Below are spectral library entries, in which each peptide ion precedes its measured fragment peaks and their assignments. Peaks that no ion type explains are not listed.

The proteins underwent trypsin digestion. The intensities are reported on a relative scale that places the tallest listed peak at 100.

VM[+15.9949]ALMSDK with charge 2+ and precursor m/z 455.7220
86.098; 60.0 <L/I immonium>
130.086; 40.0 <y1-17>
262.139; 40.0 <y2>
349.170; 100.0 <y3>
447.188; 40.4 <LMSD internal>
480.215; 40.0 <y4>
664.335; 80.4 <y6>
Assignment confidence: near certain, 99%